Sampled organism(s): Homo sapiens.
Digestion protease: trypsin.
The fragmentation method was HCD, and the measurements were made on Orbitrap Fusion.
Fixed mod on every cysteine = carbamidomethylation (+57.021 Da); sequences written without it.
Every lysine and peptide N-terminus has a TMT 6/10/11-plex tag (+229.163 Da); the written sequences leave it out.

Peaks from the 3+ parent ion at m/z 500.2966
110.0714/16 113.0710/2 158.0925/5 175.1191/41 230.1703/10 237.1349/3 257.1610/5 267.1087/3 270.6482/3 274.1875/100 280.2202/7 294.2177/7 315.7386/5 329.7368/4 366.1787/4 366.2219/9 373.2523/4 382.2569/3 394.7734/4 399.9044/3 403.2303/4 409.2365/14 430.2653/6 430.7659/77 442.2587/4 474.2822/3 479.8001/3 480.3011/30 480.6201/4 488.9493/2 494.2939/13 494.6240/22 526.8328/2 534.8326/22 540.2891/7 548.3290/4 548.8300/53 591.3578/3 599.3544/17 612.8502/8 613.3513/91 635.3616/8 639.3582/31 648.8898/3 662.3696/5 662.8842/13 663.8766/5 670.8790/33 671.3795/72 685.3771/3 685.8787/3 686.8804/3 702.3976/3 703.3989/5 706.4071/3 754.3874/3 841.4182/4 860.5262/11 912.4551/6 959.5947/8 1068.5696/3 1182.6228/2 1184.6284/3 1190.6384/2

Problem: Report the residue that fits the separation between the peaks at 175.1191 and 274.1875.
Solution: Gap 99.0684: valine (V), residue mass 99.0684.

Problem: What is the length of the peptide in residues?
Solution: Its length is 9 residues.

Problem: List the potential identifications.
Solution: KASDVHEVR
ID confidence: 99%

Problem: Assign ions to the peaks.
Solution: immonium H = 110.0714, y1-NH3 = 158.0925, y1 = 175.1191, whole tag = 230.1703, internal VH = 237.1349, y2-NH3 = 257.1610, internal HE = 267.1087, y4++ = 270.6482, y2 = 274.1875, b1++ = 294.2177, b2++ = 329.7368, internal VHE = 366.1787, b3++ = 373.2523, y3 = 403.2303, b4++ = 430.7659, b5++ = 480.3011, parent-H2O+++ = 494.2939, parent-NH3+++ = 494.6240, y4 = 540.2891, b6++ = 548.8300, b7++ = 613.3513, y5 = 639.3582, b8++ = 662.8842, y6 = 754.3874, y7 = 841.4182, b4 = 860.5262, y8 = 912.4551, b5 = 959.5947

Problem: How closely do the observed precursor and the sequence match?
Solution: The error is +0.7 ppm relative to the theoretical m/z of 500.2963.

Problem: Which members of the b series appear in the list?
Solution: b1, b2, b3, b4, b5, b6, b7 and b8.

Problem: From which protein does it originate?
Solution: Pyruvate kinase PKM (PKM, P14618), residues 247 to 255.

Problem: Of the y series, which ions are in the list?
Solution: y1, y2, y3, y4, y5, y6, y7 and y8.